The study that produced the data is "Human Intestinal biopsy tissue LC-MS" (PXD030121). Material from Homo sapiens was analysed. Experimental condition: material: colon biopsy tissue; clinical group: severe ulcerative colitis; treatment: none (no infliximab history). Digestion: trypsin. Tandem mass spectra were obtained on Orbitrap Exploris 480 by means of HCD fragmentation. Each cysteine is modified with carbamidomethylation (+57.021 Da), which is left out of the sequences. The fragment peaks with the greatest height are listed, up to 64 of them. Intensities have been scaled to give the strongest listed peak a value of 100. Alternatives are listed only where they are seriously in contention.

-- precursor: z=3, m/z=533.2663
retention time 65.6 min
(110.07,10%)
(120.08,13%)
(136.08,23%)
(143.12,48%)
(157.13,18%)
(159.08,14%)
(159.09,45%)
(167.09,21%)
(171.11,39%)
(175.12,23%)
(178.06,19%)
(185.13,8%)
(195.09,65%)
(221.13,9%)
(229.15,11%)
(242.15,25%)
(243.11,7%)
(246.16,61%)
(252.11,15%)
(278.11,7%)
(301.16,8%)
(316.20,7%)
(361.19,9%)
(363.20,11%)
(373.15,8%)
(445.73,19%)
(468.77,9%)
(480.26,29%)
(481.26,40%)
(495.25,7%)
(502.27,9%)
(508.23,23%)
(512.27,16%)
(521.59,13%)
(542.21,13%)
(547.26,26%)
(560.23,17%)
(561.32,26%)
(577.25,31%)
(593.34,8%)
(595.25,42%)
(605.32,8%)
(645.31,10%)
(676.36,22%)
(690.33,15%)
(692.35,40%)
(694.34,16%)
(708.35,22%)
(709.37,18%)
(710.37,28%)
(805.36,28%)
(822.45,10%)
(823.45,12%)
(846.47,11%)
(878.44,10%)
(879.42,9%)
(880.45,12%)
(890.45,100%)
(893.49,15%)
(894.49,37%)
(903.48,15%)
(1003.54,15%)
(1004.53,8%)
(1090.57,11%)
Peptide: GHGAGGASILT(-h2o)FWDAR [90%]
Calculated monoisotopic mass: 1596.7797 Da | Precursor error: -1.7 ppm | Share of listed intensity explained: 46% | Backbone bonds with an ion: 10 of 15 | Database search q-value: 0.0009 | Order not shown by the fragments: G1-H2, A4-A7, L10-T11
Annotation:
  890.45 y7+
  195.09 b2+
  246.16 y2+
  159.09 immonium W
  595.25 b8+
  577.25 b8-H2O+
  547.26 y4+
  508.23 b7+
  175.12 y1+
  708.35 b9+
  167.09 a2+
  445.73 y7++
  694.34 y5+
  252.11 b3+
  1003.54 y8+
  690.33 b9-H2O+
  159.08 int AS
  120.08 immonium F
  1090.57 y9+
  110.07 immonium H
  502.27 y8++
  361.19 y3+
  243.11 int GAGG